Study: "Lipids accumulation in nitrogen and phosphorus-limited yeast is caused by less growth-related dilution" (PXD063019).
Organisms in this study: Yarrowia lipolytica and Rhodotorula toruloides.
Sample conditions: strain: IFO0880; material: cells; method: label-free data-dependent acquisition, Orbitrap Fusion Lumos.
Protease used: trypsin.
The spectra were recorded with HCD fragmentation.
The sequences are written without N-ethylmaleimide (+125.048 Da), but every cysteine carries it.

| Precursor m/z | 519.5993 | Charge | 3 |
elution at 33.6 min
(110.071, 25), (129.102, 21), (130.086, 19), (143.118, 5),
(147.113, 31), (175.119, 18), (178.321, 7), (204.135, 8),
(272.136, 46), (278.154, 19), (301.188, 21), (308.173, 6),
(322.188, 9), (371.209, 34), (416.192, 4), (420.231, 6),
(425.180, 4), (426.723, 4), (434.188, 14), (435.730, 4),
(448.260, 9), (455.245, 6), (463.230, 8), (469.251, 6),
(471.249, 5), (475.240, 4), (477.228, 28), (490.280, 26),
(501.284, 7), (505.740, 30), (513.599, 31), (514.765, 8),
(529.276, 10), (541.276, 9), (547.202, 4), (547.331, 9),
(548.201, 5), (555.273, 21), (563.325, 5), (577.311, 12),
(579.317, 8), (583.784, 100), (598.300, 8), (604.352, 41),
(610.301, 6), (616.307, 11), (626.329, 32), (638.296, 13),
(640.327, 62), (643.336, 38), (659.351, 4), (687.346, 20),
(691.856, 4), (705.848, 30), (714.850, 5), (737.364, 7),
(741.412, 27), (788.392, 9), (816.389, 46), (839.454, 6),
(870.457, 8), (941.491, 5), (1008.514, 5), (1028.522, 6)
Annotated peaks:
147.113: y1
278.154: y2
547.331: y5
604.352: y6
741.412: y7
371.209: y7++
870.457: y8
435.730: y8++
941.491: y9
471.249: y9++
1028.522: y10
514.765: y10++
643.336: y13++
272.136: b2
416.192: b4
529.276: b5
616.307: b6
687.346: b7
816.389: b8
477.228: b9++
505.740: b10++
640.327: b13++
705.848: b14++
129.102: y1-H2O
130.086: y1-NH3
426.723: y8-H2O++
598.300: b6-H2O
501.284: a5
659.351: a7
788.392: a8
513.599: precursor-H2O+++
308.173: internal HGL
425.180: internal SAEH
110.071: H immonium
Ranked matches:
1) RDGSISAEHGLGVMK	99%
Mods: none; Calculated mass: 1555.7777 Da; Precursor mass error: -1.0 ppm; Intensity explained: 63%; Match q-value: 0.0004; Protein's organism: Rhodotorula toruloides; Neutral mass: 1555.776 Da; Stretches of unproven order: R1-D2, G3-S4, L11-V13